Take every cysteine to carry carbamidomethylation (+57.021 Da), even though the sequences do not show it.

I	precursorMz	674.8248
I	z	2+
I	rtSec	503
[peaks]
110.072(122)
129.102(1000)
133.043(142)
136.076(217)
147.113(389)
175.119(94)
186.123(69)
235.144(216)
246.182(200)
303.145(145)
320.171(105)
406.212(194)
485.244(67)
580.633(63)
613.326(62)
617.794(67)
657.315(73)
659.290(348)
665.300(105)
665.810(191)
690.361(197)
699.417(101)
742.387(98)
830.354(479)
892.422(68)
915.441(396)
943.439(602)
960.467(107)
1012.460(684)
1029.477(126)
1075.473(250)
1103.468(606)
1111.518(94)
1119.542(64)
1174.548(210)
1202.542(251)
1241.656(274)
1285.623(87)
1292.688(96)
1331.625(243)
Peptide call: YRHSDGNLCVK 99%
Calculated mass: 1347.6354 Da
Error: -0.2 ppm
Explained intensity: 76%
Backbone bonds with an ion: 7 of 10
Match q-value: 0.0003
Observed mass: 1347.635 Da
Fragment ions:
110.072  imm H
129.102  y1-H2O
133.043  imm C(cam)
136.076  imm Y
147.113  y1
246.182  y2
303.145  b2-NH3
320.171  b2
406.212  y3
659.290  b5
690.361  y6
830.354  b7
892.422  y8
915.441  a8
943.439  b8
1012.460  y9-NH3
1029.477  y9
1075.473  a9
1103.468  b9
1174.548  a10
1202.542  b10

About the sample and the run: Sample species: Homo sapiens. Conditioned medium filtered and concentrated (10 kDa), ethanol-precipitated, trypsin in-solution digest, SPE desalting; 1 µg peptide on nano-RSLC C18 50 cm, 180 min gradient, Q Exactive Plus, DDA top15 HCD. Digested with trypsin.